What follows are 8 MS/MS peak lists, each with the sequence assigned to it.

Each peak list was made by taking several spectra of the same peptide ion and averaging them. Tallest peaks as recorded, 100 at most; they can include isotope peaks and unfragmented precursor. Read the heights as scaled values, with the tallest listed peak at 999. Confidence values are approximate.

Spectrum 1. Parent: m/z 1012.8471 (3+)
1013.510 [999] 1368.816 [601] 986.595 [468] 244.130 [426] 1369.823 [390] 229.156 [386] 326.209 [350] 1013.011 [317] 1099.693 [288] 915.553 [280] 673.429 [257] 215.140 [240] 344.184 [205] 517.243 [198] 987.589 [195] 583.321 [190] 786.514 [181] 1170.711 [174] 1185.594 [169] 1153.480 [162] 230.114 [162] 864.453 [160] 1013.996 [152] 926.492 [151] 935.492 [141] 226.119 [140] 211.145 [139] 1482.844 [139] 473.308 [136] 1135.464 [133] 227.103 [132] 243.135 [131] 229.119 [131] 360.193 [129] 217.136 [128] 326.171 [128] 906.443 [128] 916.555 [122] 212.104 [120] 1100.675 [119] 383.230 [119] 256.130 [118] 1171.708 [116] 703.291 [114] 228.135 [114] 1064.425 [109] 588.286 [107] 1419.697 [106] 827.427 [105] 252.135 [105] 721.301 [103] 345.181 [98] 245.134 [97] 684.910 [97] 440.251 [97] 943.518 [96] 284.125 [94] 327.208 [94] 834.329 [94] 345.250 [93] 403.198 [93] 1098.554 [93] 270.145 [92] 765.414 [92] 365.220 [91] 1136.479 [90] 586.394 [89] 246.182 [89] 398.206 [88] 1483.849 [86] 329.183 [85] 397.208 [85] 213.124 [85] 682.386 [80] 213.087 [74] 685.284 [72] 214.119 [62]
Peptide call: TTAAAC[+57.0215]LMTETPSFAN[+0.9840]PTALAELSIQVVK
Certainty: 90%
Runners-up: none found
Marked peaks: 214.119: AAA internal | 226.119: TAA-H2O internal | 229.156: y2-NH3 | 244.130: TAA internal | 245.134: TAA internal iso1 | 246.182: y2 | 252.135: PTA-H2O internal | 256.130: b3-H2O | 270.145: PTA internal | 284.125: AN[+0.9840]P internal | 327.208: QVV internal | 329.183: SIQ internal | 345.181: b4 | 345.250: y3 | 383.230: PTAL internal | 398.206: b5-H2O | 403.198: PSFA internal | 473.308: y4 | 586.394: y5 | 673.429: y6 | 684.910: y13(2+) | 786.514: y7 | 915.553: y8 | 916.555: y8 iso1 | 943.518: y18(2+) | 986.595: y9 | 987.589: y9 iso1 | 1099.693: y10 | 1170.711: y11 | 1171.708: y11 iso1 | 1368.816: y13 | 1369.823: y13 iso1

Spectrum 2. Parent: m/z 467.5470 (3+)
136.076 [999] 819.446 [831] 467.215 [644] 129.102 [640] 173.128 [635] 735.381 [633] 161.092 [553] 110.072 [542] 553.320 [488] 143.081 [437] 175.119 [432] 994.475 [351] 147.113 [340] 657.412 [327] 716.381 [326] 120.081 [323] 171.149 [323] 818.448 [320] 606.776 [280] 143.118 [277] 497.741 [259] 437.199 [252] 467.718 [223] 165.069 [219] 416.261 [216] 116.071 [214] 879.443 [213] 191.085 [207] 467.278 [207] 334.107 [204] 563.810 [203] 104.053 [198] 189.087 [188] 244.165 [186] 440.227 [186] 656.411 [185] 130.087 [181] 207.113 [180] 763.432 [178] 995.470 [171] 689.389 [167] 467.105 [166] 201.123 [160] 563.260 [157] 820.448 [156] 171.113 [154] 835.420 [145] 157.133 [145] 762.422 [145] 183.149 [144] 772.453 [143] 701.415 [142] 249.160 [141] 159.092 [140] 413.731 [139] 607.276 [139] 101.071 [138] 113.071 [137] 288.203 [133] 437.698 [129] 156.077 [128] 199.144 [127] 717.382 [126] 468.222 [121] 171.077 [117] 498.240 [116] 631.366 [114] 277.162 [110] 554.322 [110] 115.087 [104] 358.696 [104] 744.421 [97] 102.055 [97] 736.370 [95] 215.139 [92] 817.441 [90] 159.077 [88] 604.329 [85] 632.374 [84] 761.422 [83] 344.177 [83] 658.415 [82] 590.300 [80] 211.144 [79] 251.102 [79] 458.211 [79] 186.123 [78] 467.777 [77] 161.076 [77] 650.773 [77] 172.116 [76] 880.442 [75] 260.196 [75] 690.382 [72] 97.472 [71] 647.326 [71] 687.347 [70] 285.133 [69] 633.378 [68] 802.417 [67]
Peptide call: TSSMDYYHQLR
Certainty: 99%
Runners-up: none found
Species: Escherichia coli
Marked peaks: 101.071: imm. Q | 104.053: imm. M | 110.072: imm. H | 136.076: imm. Y | 161.092: a2 | 171.077: b2-H2O | 175.119: y1 | 189.087: b2 | 277.162: y4(2+) | 288.203: y2 | 334.107: SMD internal | 358.696: y5(2+) | 416.261: y3 | 440.227: y6(2+) | 497.741: y7(2+) | 498.240: y7(2+) iso1 | 553.320: y4 | 554.322: y4 iso1 | 563.260: y8(2+) | 606.776: y9(2+) | 607.276: y9(2+) iso1 | 716.381: y5 | 717.382: y5 iso1 | 879.443: y6 | 880.442: y6 iso1 | 994.475: y7 | 995.470: y7 iso1

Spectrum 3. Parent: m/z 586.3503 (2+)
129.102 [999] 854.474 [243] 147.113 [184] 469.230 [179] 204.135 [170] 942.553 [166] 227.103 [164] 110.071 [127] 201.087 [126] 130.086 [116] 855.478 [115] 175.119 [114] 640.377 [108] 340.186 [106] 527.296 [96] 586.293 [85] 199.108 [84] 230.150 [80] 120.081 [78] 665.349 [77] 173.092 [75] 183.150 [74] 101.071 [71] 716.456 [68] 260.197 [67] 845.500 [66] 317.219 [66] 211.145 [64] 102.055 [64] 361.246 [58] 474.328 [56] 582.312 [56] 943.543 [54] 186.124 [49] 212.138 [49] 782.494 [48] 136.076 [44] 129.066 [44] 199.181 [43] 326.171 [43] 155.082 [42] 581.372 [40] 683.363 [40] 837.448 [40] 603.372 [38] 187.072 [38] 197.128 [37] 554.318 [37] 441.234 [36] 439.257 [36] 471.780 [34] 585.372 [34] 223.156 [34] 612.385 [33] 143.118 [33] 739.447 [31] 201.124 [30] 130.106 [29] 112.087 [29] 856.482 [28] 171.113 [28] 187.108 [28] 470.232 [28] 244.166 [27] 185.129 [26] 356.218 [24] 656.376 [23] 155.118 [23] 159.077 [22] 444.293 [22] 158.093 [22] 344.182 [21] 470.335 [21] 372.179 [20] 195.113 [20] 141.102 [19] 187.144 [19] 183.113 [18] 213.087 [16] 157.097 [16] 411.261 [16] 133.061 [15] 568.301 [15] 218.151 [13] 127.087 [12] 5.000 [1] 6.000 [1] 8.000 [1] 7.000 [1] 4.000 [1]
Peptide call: TKPELELTLK
Certainty: 99%
Runners-up: none found
Species: Escherichia coli
Marked peaks: 102.055: imm. E | 129.102: y1-H2O | 130.086: y1-NH3 | 130.106: y1-H2O iso1 | 147.113: y1 | 212.138: b2-H2O | 230.150: b2 | 260.197: y2 | 361.246: y3 | 471.780: y8(2+) | 474.328: y4 | 603.372: y5 | 716.456: y6 | 845.500: y7 | 942.553: y8 | 943.543: y8 iso1

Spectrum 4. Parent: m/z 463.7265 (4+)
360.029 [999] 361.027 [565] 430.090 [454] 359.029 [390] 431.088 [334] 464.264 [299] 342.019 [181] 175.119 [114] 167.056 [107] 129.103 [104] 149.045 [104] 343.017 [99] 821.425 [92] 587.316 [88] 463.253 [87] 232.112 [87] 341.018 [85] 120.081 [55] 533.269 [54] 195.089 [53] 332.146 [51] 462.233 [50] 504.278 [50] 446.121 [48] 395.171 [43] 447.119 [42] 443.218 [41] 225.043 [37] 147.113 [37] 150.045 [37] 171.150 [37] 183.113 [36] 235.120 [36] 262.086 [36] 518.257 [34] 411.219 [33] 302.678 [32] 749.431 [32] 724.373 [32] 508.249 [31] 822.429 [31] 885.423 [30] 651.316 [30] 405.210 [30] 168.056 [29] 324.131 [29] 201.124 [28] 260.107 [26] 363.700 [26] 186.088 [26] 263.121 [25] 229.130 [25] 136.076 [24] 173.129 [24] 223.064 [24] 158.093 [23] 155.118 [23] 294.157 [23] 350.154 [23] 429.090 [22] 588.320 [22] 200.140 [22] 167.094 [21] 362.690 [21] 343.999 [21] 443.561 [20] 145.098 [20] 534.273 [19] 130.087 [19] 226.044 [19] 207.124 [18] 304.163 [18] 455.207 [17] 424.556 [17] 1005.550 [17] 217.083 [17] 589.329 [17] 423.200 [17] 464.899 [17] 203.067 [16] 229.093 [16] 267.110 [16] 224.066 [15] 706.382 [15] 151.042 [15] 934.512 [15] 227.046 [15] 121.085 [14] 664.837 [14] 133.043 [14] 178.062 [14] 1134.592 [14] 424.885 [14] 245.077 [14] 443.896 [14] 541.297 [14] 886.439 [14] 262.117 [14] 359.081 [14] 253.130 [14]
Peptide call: TC[+57.0215]VVGHEALPHM[+15.9949]VTER
Certainty: 90%
Runners-up: none found
Marked peaks: 133.043: imm. C(cam) | 158.093: y1-NH3 | 175.119: y1 | 262.086: b2 | 304.163: y2 | 405.210: y3 | 411.219: y7-CH4SO(2+) | 443.218: y7(2+) | 504.278: y4 | 587.316: y5-CH4SO | 588.320: y5-CH4SO iso1 | 589.329: y5-CH4SO iso2 | 651.316: y5 | 724.373: y6-CH4SO | 821.425: y7-CH4SO | 822.429: y7-CH4SO iso1 | 885.423: y7 | 886.439: y7 iso1 | 934.512: y8-CH4SO | 1005.550: y9-CH4SO | 1134.592: y10-CH4SO

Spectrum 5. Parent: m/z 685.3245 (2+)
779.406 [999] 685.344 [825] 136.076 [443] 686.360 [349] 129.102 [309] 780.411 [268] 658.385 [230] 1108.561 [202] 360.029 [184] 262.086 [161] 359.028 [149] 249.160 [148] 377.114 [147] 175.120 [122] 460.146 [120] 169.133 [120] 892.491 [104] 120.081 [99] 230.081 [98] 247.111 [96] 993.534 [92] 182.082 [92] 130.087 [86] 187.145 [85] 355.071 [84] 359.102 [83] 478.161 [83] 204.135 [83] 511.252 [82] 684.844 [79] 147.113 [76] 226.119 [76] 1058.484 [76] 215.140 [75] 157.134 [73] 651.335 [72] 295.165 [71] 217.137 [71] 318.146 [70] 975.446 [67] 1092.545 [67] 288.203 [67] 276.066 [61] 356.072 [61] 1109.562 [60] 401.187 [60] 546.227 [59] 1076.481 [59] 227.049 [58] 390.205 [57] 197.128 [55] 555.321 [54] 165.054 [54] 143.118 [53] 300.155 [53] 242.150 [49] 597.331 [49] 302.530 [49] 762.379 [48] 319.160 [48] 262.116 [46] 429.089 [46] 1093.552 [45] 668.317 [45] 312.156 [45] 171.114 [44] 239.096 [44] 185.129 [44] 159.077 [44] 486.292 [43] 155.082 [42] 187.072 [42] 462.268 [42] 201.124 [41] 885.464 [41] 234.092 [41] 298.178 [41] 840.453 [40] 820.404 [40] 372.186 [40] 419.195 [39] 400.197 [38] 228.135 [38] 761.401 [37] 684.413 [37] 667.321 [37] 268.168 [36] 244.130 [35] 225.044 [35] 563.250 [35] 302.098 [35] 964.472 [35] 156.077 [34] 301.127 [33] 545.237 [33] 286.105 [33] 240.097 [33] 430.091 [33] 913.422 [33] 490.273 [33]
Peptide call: TC[+57.0215]DTLPGYLSSR
Certainty: 99%
Runners-up: none found
Marked peaks: 136.076: imm. Y | 175.120: y1 | 234.092: a2 | 262.086: b2 | 268.168: LPG internal | 318.146: PGY internal | 359.102: b3-H2O | 377.114: b3 | 390.205: y7(2+) | 460.146: b4-H2O | 462.268: y4 | 478.161: b4 | 761.401: y7-H2O | 762.379: y7-NH3 | 779.406: y7 | 780.411: y7 iso1 | 892.491: y8 | 993.534: y9 | 1108.561: y10 | 1109.562: y10 iso1

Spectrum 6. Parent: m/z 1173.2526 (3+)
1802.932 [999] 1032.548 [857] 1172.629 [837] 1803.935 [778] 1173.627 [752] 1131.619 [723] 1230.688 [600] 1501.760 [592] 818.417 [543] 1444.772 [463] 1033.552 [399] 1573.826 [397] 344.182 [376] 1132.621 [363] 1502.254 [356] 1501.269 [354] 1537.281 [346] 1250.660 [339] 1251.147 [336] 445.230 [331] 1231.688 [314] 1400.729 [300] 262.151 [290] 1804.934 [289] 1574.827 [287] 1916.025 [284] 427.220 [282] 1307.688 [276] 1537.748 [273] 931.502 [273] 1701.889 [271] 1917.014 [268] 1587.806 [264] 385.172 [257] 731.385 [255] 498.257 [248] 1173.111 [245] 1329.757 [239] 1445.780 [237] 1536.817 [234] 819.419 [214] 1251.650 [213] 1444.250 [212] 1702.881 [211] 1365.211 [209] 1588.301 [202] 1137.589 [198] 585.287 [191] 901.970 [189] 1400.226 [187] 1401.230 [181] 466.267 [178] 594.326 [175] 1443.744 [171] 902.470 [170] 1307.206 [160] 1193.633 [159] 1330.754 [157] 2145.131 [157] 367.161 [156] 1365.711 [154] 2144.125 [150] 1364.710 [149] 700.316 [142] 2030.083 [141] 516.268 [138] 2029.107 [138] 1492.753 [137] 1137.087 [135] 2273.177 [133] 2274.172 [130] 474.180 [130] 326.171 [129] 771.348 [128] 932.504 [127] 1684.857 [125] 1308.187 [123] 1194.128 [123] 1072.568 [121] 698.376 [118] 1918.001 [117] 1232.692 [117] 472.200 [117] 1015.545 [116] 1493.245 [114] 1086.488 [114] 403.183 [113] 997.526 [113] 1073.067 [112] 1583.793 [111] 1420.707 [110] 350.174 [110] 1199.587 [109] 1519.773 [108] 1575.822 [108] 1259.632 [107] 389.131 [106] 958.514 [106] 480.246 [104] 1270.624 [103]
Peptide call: TEITAN[+0.9840]SADIN[+0.9840]LEDLITQEDVVVTLSHQGYVK
Certainty: 99%
Runners-up: none found
Species: Escherichia coli
Marked peaks: 326.171: b3-H2O | 344.182: b3 | 389.131: N[+0.9840]SAD internal | 427.220: b4-H2O | 445.230: b4 | 466.267: y4 | 472.200: QEDV internal | 474.180: TQED internal | 498.257: b5-H2O | 516.268: b5 | 594.326: y5 | 700.316: b7-H2O | 731.385: y6 | 771.348: b8-H2O | 818.417: y7 | 819.419: y7 iso1 | 901.970: y16(2+) | 902.470: y16(2+) iso1 | 931.502: y8 | 932.504: y8 iso1 | 958.514: y17(2+) | 1032.548: y9 | 1033.552: y9 iso1 | 1072.568: y19(2+) | 1073.067: y19(2+) iso1 | 1131.619: y10 | 1132.621: y10 iso1 | 1137.087: y20(2+) | 1137.589: y20(2+) iso1 | 1193.633: y21(2+) | 1194.128: y21(2+) iso1 | 1230.688: y11 | 1231.688: y11 iso1 | 1232.692: y11 iso2 | 1307.688: y23(2+) | 1308.187: y23(2+) iso1 | 1329.757: y12 | 1330.754: y12 iso1 | 1444.772: y13 | 1445.780: y13 iso1 | 1492.753: y27-H2O(2+) | 1493.245: y27-H2O(2+) iso1 | 1537.281: y28(2+) | 1573.826: y14 | 1574.827: y14 iso1 | 1575.822: y14 iso2 | 1587.806: y29(2+) | 1588.301: y29(2+) iso1 | 1684.857: y15-NH3 | 1701.889: y15 | 1702.881: y15 iso1 | 1802.932: y16 | 1803.935: y16 iso1 | 1804.934: y16 iso2 | 1916.025: y17 | 1917.014: y17 iso1 | 1918.001: y17 iso2 | 2029.107: y18 | 2030.083: y18 iso1 | 2144.125: y19 | 2145.131: y19 iso1 | 2273.177: y20 | 2274.172: y20 iso1

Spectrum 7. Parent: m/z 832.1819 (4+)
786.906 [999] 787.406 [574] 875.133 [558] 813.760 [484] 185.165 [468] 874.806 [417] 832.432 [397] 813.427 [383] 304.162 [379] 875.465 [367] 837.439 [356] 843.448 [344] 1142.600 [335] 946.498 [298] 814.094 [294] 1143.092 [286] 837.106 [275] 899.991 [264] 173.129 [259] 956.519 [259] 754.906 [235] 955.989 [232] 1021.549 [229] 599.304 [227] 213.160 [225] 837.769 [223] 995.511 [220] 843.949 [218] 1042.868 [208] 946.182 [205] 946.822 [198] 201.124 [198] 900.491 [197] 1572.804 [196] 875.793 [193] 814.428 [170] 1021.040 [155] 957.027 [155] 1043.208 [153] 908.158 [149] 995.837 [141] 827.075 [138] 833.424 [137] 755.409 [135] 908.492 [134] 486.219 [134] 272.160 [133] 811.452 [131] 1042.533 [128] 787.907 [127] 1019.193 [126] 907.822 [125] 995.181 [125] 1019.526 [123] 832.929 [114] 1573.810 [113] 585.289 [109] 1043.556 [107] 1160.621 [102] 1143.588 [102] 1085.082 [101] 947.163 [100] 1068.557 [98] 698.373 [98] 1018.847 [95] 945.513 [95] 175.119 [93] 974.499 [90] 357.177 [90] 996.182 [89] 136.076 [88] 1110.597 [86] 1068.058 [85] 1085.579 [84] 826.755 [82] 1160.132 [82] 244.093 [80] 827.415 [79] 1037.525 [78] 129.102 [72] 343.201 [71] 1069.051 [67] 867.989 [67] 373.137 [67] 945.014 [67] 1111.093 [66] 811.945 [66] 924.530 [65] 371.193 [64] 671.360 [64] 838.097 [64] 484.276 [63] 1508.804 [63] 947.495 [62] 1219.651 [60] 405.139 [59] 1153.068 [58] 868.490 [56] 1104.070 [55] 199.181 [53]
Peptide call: TVAAM[+15.9949]DVLAPGIGEIIGGSQREERLDVLDER
Certainty: 90%
Runners-up: none found
Species: Escherichia coli
Marked peaks: 173.129: a2 | 175.119: y1 | 201.124: b2 | 272.160: b3 | 304.162: y2 | 343.201: b4 | 357.177: GIGE internal | 405.139: AAM[+15.9949]D internal | 813.427: y22(3+) | 813.760: y22(3+) iso1 | 814.094: y22(3+) iso2 | 814.428: y22(3+) iso3 | 837.106: y23(3+) | 837.439: y23(3+) iso1 | 837.769: y23(3+) iso2 | 838.097: y23(3+) iso3 | 874.806: y24(3+) | 875.133: y24(3+) iso1 | 875.465: y24(3+) iso2 | 875.793: y24(3+) iso3 | 907.822: y25(3+) | 908.158: y25(3+) iso1 | 908.492: y25(3+) iso2 | 995.181: y27(3+) | 995.511: y27(3+) iso1 | 995.837: y27(3+) iso2 | 996.182: y27(3+) iso3 | 1018.847: y28(3+) | 1019.193: y28(3+) iso1 | 1019.526: y28(3+) iso2 | 1042.533: b11 | 1142.600: y20(2+) | 1143.092: y20(2+) iso1 | 1143.588: y20(2+) iso2 | 1219.651: y22(2+)

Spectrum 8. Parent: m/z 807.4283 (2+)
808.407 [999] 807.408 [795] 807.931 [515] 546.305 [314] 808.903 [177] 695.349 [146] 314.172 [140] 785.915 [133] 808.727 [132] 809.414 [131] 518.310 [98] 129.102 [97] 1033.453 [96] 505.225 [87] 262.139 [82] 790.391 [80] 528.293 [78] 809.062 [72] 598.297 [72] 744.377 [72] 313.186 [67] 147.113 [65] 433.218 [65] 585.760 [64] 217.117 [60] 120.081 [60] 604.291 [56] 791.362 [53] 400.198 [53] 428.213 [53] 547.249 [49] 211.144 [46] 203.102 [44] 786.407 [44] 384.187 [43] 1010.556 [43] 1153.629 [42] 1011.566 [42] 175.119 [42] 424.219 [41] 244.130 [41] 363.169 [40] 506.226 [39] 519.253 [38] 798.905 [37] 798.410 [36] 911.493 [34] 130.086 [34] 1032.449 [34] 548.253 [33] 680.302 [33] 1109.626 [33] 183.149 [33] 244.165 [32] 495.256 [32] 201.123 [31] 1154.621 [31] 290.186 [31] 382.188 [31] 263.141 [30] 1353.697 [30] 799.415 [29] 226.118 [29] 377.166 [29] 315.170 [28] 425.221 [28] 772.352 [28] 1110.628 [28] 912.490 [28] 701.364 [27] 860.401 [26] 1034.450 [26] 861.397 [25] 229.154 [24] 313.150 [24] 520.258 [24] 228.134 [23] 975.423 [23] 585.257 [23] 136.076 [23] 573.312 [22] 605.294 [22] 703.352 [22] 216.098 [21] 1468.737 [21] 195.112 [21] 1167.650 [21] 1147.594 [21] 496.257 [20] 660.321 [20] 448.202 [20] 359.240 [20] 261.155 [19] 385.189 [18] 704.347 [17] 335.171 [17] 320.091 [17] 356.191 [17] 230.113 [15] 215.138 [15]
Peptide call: TPRGDATVLVVGADDK
Certainty: 99%
Runners-up: none found
Species: Escherichia coli
Marked peaks: 129.102: y1-H2O | 130.086: y1-NH3 | 147.113: y1 | 228.134: VGA internal | 244.130: y2-H2O | 262.139: y2 | 263.141: y2 iso1 | 377.166: y3 | 400.198: RGDA internal | 448.202: y4 | 505.225: y5 | 506.226: y5 iso1 | 546.305: b11-H2O(2+) | 598.297: b6 | 604.291: y6 | 605.294: y6 iso1 | 703.352: y7 | 704.347: y7 iso1 | 798.410: b8 | 799.415: b8 iso1 | 911.493: b9 | 912.490: b9 iso1 | 1010.556: b10 | 1011.566: b10 iso1 | 1109.626: b11 | 1110.628: b11 iso1

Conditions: Sample species: Escherichia coli. Fragmented using HCD.